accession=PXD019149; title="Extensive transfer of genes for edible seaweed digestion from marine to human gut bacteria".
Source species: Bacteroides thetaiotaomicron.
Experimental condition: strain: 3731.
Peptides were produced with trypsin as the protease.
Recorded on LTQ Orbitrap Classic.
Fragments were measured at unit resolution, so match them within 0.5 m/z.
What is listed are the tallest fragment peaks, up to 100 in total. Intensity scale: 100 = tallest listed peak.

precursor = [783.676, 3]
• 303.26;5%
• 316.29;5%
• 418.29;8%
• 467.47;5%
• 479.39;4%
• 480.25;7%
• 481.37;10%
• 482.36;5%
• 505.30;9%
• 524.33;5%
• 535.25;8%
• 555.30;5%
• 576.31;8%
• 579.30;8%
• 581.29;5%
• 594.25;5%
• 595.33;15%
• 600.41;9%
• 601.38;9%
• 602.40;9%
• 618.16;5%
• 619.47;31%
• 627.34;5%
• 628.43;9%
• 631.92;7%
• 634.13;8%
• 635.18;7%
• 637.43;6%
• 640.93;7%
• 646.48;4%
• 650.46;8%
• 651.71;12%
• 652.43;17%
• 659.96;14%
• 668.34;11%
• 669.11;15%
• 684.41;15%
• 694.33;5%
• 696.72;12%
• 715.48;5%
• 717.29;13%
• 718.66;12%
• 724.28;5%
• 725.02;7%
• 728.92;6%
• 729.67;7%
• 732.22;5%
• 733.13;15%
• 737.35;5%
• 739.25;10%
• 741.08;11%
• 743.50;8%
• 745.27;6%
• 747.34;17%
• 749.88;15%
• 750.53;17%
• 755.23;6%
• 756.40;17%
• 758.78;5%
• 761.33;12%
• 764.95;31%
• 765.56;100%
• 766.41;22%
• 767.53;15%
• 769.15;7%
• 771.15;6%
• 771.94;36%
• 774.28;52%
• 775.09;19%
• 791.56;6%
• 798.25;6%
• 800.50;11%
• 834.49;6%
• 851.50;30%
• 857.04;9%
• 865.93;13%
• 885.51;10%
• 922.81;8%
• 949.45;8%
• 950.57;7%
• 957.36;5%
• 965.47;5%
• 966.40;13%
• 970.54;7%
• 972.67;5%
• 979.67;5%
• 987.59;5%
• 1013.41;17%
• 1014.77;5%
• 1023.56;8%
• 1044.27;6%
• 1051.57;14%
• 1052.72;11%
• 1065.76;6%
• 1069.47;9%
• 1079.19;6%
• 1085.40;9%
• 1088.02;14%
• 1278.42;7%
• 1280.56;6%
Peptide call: DEFDQYSKPAVSMTMNSDGAR (confidence 0.99)
Modified residues: none | Formula: C97H149N27O37S2 | Monoisotopic mass: 2348.0049 Da | Observed mass: 2348.006 Da | Residues whose order the peaks leave open: D1-F3, D4-S7, P9-V11, G19-A20
Fragment matches:
303.26,y3+
418.29,y4+
505.30,y5+
619.47,y6+
750.53,y7+
851.50,y8+
1069.47,y10+
669.11,y13++
733.13,y14++
979.67,y18++
885.51,b7+
1013.41,b8+
1280.56,b11+
640.93,b11++
684.41,b12++
749.88,b13++
800.50,b14++
865.93,b15++
966.40,b17++
1088.02,b20++
601.38,y6-H2O+
834.49,y8-NH3+
741.08,b13-H2O++
857.04,b15-H2O++